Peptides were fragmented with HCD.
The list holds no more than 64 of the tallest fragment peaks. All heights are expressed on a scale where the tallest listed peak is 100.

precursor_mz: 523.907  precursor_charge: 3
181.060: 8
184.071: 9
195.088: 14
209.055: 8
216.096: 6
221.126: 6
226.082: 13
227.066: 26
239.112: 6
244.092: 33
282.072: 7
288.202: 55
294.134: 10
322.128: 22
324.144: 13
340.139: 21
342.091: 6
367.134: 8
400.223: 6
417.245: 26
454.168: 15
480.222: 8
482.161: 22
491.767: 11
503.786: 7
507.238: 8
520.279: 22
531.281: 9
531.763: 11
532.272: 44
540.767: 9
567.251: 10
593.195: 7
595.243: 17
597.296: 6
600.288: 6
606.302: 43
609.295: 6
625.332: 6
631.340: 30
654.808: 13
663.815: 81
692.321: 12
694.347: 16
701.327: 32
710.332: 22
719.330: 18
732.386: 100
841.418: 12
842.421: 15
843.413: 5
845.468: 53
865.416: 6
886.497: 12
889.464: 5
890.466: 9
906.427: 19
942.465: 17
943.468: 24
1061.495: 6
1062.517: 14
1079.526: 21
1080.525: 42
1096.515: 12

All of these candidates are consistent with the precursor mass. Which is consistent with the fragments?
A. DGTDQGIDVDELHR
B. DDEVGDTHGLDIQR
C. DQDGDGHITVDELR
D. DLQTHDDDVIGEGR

C = DQDGDGHITVDELR. Counting the matched b and y ions gives 0 for A, 1 for B, 11 for C and 1 for D.

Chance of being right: 0.99
Annotation:
y6	732.39
y12^2	663.82
y2	288.20
y7	845.47
y4	532.27
y11^2	606.30
b2	244.09
y5	631.34
y3	417.25
b2-17	227.07
y9^2	520.28
y13-17^2	719.33
internal GH	195.09
y12-18^2	654.81
b2-18	226.08
y8^2	491.77
internal GDGH	367.13
y11-18^2	597.30
a2	216.10
b3-17	342.09